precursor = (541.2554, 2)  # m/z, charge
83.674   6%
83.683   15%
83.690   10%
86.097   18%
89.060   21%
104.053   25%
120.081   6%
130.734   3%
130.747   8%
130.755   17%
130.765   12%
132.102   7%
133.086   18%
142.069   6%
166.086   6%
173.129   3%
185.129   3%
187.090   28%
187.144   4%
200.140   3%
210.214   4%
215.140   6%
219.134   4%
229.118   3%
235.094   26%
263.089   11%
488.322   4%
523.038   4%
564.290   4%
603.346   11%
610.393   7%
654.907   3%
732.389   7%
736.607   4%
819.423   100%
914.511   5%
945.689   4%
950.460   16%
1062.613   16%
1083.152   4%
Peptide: MMSEDRISL (99%)
Formula: C43H76N12O16S2
Calculated mass: 1080.4944 Da
Share of listed intensity explained: 49%
Protein match: Glutamine--fructose-6-phosphate aminotransferase [isomerizing] 2 (GFPT2, O94808)
Protein positions: 492-500
Taxon: Homo sapiens
Fragment matches: 819.423 = y7, 235.094 = a2, 104.053 = Imm-M, 86.097 = Imm-L/I, 950.460 = y8, 263.089 = b2, 603.346 = y5, 732.389 = y6, 132.102 = y1, 219.134 = y2, 488.322 = y4

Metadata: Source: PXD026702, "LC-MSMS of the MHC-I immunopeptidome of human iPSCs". The sample derives from Homo sapiens. Recorded for this sample: strain: hiPSC22; material: cells; treatment: interferon gamma; dose: 40 ng/mL; time: 72 hours; extract: MHC class I immunoprecipitation (W6/32). A protease was not used on the sample before the peptides were measured. Mass spectrometer: Q Exactive HF.